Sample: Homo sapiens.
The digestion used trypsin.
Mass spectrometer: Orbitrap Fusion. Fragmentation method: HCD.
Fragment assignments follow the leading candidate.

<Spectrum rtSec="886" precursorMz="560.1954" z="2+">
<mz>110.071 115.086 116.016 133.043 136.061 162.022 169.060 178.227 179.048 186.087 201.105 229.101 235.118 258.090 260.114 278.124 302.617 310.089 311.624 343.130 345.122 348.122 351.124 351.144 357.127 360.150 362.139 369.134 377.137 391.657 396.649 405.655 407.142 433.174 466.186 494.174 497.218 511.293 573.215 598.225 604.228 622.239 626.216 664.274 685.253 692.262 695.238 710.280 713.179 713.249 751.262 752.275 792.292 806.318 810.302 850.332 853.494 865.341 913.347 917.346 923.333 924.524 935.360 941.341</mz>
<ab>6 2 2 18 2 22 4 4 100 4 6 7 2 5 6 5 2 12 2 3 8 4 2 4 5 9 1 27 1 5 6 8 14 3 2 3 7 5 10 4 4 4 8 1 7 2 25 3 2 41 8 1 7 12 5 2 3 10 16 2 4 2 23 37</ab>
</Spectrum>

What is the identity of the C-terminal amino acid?
It is cysteine (C).

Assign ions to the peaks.
110.071 = imm H, 133.043 = imm C(cam), 179.048 = y1, 201.105 = int(PM-CO), 229.101 = int(PM), 235.118 = int(HP), 258.090 = int(PC(+57.02)), 310.089 = y2, 345.122 = int(PC(+57.02)S), 348.122 = b6-H2O++, 351.124 = b3-H2O, 357.127 = b6++, 369.134 = b3, 396.649 = b7-H2O++, 405.655 = b7++, 407.142 = y3, 466.186 = b4, 494.174 = y4, 573.215 = int(PC(+57.02)SPM), 598.225 = a5, 626.216 = b5, 685.253 = a6, 695.238 = b6-H2O, 713.249 = b6, 751.262 = y6, 792.292 = b7-H2O, 810.302 = b7, 913.347 = a8, 923.333 = b8-H2O, 941.341 = b8

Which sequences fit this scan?
AC(+57.02)HPC(+57.02)SPMC(+57.02) 99%

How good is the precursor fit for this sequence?
Error in ppm: -0.3 (calculated m/z 560.1956).

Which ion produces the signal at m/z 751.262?
The signal at m/z 751.262 corresponds to y6, namely the last 6 residues (PCSPMC), charge 1+.